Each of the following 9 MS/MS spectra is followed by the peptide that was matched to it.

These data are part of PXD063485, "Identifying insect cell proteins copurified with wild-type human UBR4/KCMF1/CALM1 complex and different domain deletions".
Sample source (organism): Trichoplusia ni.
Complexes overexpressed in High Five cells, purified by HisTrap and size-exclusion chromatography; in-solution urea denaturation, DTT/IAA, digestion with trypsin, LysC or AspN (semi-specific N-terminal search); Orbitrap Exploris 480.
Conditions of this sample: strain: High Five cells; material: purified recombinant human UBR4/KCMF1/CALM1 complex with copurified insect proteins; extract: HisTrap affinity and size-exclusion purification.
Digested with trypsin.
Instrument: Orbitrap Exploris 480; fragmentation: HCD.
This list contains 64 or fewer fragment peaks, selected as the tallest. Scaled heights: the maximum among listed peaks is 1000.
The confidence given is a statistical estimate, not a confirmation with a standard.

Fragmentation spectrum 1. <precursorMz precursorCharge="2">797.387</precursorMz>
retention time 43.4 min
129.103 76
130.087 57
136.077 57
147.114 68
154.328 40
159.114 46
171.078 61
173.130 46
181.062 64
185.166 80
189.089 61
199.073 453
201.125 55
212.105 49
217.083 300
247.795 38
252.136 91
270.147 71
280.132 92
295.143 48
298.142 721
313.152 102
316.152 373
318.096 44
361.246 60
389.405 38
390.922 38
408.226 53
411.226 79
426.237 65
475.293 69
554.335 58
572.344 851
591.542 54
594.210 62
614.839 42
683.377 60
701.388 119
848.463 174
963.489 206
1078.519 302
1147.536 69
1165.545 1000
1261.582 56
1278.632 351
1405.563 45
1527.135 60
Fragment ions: y1 (147.114), y3 (361.246), y4 (475.293), y5 (572.344), y6 (701.388), y7 (848.463), y8 (963.489), y9 (1078.519), y10 (1165.545), y11 (1278.632), b2 (217.083), b3 (316.152), y1-H2O (129.103), y1-NH3 (130.087), y5-H2O (554.335), y6-H2O (683.377), y10-H2O (1147.536), b2-H2O (199.073), b3-H2O (298.142), b4-H2O (411.226), a2 (189.089), internal IS-CO (173.130), internal IS (201.125), internal PN (212.105), internal PNT-H2O (295.143), internal PNT (313.152), internal SDD (318.096), internal PNTI (426.237)
Putative peptide: ESVISDDFEPNTIK
Confidence: 0.99
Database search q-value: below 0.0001
Measured neutral mass: 1592.759 Da

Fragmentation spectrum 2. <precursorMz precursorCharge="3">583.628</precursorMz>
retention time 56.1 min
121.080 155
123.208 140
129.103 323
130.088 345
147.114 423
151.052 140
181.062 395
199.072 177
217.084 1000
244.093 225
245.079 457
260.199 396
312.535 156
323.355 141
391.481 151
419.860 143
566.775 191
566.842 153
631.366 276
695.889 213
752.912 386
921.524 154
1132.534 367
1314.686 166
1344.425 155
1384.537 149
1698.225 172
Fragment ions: y1 (147.114), y2 (260.199), y9++ (566.842), y10++ (631.366), y11++ (695.889), y12++ (752.912), b2 (245.079), y1-H2O (129.103), y1-NH3 (130.088), a2 (217.084), internal EN (244.093)
Putative peptide: DENEEEFRVLDILK
Confidence: 0.90
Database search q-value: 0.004
Measured neutral mass: 1747.862 Da

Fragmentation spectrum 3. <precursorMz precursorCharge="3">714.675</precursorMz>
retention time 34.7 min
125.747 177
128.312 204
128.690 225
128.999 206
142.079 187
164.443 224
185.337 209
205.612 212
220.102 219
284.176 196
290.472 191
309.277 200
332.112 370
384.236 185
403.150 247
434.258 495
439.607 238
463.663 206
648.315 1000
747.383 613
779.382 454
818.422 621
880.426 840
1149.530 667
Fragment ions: y3 (434.258), y6 (779.382), y7 (880.426), b6 (648.315), b7 (747.383), b8 (818.422), b11 (1149.530), internal TDD (332.112), internal ATDD (403.150)
Putative peptide: RFGTADVATDDLTTEDMRK
Confidence: 0.90
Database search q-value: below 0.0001
Measured neutral mass: 2141.003 Da

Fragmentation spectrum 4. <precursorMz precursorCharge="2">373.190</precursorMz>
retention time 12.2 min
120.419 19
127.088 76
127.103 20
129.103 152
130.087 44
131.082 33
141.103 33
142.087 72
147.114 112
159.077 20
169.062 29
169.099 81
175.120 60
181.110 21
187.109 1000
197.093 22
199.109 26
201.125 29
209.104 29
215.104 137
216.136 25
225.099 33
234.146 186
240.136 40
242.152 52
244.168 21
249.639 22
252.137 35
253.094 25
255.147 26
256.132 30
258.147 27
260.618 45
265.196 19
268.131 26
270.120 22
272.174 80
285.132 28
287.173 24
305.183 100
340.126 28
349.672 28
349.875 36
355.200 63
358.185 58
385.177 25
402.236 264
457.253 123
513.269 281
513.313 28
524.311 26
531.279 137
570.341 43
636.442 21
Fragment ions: y1 (147.114), y2 (234.146), y3 (305.183), y4 (402.236), y5 (531.279), b2 (215.104), y1-H2O (129.103), y1-NH3 (130.087), y2-H2O (216.136), y3-H2O (287.173), y5-H2O (513.269), b2-H2O (197.093), a2 (187.109), internal AS-CO (131.082), internal PA-CO (141.103), internal AS (159.077), internal PA (169.099), internal PAS (256.132), internal EPAS (385.177)
Putative peptide: DVEPASK
Confidence: 0.98
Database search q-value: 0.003
Measured neutral mass: 744.365 Da

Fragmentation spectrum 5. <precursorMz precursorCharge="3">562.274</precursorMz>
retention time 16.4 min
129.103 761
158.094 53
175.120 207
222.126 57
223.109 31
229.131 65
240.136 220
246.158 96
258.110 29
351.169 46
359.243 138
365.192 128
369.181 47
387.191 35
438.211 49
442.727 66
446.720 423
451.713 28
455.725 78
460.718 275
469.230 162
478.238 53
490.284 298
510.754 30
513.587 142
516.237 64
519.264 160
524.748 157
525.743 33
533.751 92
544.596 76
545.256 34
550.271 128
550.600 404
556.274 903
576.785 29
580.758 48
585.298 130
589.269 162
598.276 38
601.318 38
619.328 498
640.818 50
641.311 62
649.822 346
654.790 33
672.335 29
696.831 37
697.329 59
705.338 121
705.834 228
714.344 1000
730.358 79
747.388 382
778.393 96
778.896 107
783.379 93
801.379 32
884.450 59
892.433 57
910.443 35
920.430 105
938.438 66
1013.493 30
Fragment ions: y1 (175.120), y2 (246.158), y3 (359.243), y4 (490.284), y5 (619.328), y6 (747.388), y7 (884.450), y7++ (442.727), y8 (1013.493), y9++ (585.298), y10++ (649.822), y11++ (714.344), y12++ (778.393), y12+++ (519.264), b3 (387.191), b4 (516.237), b5 (672.335), b6 (801.379), b7 (938.438), b8++ (533.751), b9++ (598.276), y1-NH3 (158.094), y2-NH3 (229.131), y5-H2O (601.318), y6-NH3 (730.358), y6-H2O++ (365.192), y9-NH3++ (576.785), y10-H2O++ (640.818), y10-NH3++ (641.311), y11-H2O++ (705.338), y11-NH3++ (705.834), b2-H2O (240.136), b3-H2O (369.181), b7-H2O (920.430), b7-H2O++ (460.718), b8-H2O++ (524.748), b9-H2O++ (589.269), b10-H2O++ (654.790), a7 (910.443), p-H2O+++ (556.274), internal QE (258.110), y12++ isotope (778.896)
Putative peptide: EKEEREHQEMLAR
Confidence: 0.99
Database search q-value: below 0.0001
Measured neutral mass: 1683.800 Da

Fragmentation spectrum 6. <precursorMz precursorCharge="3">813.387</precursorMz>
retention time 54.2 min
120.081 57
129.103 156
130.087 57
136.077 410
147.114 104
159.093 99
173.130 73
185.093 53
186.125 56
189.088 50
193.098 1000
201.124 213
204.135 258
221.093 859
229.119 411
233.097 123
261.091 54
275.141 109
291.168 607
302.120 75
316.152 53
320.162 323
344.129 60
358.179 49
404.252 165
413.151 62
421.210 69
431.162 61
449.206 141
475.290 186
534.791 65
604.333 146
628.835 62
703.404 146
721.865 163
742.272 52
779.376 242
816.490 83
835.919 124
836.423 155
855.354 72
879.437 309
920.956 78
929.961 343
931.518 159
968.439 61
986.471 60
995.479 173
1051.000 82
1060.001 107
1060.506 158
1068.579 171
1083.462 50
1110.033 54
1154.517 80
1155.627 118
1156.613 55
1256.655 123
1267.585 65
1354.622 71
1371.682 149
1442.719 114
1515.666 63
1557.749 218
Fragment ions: y1 (147.114), y2 (204.135), y3 (291.168), y4 (404.252), y5 (475.290), y6 (604.333), y7 (703.404), y8 (816.490), y9 (931.518), y10 (1068.579), y10++ (534.791), y12 (1256.655), y12++ (628.835), y13 (1371.682), y14 (1442.719), y14++ (721.865), y15 (1557.749), y15++ (779.376), y16++ (835.919), y17++ (879.437), y18++ (929.961), y19++ (995.479), y20++ (1060.001), b2 (221.093), b3 (320.162), b4 (449.206), y1-H2O (129.103), y1-NH3 (130.087), y2-H2O (186.125), y18-H2O++ (920.956), y19-H2O++ (986.471), y20-H2O++ (1051.000), a2 (193.098), a4 (421.210), internal SI-CO (173.130), internal TS (189.088), internal SI (201.124), internal VE (229.119), internal MT (233.097), internal EM (261.091), internal SID (316.152), imm Y (136.077), y16++ isotope (836.423), y20++ isotope (1060.506)
Putative peptide: GYVEMTSIDADTSHDIVEAISGK
Confidence: 0.99
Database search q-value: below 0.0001
Measured neutral mass: 2437.139 Da

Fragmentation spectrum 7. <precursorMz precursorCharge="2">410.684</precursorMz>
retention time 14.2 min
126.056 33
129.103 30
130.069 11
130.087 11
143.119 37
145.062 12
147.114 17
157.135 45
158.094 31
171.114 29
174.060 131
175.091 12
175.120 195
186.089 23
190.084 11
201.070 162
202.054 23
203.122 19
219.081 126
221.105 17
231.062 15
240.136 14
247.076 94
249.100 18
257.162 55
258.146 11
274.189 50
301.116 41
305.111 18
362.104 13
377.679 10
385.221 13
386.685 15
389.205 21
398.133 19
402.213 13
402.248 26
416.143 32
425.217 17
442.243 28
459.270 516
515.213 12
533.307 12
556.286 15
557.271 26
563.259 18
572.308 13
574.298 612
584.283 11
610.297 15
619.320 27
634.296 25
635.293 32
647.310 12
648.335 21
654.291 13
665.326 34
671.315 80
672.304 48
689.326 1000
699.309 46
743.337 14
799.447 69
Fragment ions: y1 (175.120), y2 (274.189), y3 (402.248), y4 (459.270), y5 (574.298), y6 (689.326), b2 (247.076), b3 (362.104), y1-NH3 (158.094), y2-NH3 (257.162), y3-NH3 (385.221), y4-NH3 (442.243), y5-H2O (556.286), y5-NH3 (557.271), y6-H2O (671.315), y6-NH3 (672.304), a2 (219.081), internal GQ (186.089), internal DD (231.062), internal DGQ (301.116), internal DDGQ (416.143)
Putative peptide: MDDGQVR
Confidence: 0.99
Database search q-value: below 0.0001
Measured neutral mass: 819.353 Da

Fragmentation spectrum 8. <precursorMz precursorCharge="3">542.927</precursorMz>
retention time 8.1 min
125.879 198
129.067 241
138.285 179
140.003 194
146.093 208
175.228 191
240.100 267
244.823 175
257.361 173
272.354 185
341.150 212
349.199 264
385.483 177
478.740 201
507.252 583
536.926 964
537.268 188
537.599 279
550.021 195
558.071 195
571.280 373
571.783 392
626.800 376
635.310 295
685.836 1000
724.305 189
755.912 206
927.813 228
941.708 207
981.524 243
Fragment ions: y5++ (349.199), y8++ (478.740), y9++ (507.252), y10++ (571.280), y11++ (635.310), y12++ (685.836), y11-NH3++ (626.800), b2-NH3 (240.100), b3-NH3 (341.150), p-H2O+++ (536.926), y10++ isotope (571.783)
Putative peptide: QQTQQGSGDRHQTR
Confidence: 0.90
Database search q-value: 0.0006
Measured neutral mass: 1625.759 Da

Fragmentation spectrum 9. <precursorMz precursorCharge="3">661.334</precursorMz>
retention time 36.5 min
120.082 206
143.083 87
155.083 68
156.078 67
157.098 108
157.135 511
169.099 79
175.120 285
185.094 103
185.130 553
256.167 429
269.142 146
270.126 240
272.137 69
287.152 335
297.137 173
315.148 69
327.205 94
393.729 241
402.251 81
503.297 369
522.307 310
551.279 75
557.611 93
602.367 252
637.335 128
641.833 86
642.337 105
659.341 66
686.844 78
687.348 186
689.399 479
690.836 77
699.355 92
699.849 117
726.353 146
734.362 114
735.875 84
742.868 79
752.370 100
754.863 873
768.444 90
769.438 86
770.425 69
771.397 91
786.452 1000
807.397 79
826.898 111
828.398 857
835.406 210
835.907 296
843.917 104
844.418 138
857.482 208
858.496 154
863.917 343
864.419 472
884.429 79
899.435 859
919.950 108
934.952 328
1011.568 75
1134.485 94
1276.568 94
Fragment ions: y1 (175.120), y4 (522.307), y5 (637.335), y6 (752.370), y11++ (690.836), y12++ (726.353), y13++ (754.863), y14++ (828.398), y15++ (863.917), y16++ (899.435), y17++ (934.952), b2 (185.130), b3 (256.167), b4 (327.205), a2 (157.135), internal AA (143.083), imm F (120.082), y15++ isotope (864.419)
Putative peptide: LAAAFGASRQEQDDYALR
Confidence: 0.90
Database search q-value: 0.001
Measured neutral mass: 1980.980 Da